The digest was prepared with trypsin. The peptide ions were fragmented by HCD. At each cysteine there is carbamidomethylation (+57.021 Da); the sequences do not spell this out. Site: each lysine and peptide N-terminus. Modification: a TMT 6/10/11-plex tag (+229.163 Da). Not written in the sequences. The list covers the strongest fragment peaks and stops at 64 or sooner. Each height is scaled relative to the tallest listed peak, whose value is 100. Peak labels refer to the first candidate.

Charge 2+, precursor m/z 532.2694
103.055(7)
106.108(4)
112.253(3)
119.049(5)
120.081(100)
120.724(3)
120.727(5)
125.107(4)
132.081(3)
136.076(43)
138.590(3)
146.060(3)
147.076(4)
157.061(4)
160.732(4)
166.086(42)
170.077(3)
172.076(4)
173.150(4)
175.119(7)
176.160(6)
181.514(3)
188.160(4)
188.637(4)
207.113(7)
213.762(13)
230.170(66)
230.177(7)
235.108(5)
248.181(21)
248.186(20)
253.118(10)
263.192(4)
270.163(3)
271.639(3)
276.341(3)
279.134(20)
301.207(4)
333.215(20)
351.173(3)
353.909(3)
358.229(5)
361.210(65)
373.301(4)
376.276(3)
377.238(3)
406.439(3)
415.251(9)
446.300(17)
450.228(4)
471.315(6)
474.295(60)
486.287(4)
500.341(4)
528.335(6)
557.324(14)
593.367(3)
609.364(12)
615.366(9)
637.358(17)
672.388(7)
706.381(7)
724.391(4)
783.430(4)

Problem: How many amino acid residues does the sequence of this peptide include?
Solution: 7 residues long.

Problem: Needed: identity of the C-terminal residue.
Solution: F = phenylalanine.

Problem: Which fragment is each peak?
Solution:
* 120.08 = imm(F)
* 136.08 = imm(Y)
* 166.09 = y1
* 230.17 = whole tag
* 235.11 = y2-H2O
* 253.12 = y2
* 333.22 = a1
* 361.21 = b1
* 446.30 = a2
* 474.30 = b2
* 609.36 = a3
* 637.36 = b3
* 706.38 = b4-H2O
* 724.39 = b4

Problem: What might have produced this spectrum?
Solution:
- MLYSSSF | 98%

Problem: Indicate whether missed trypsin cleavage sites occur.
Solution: It has none.

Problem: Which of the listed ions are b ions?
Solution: b1, b2, b3 and b4.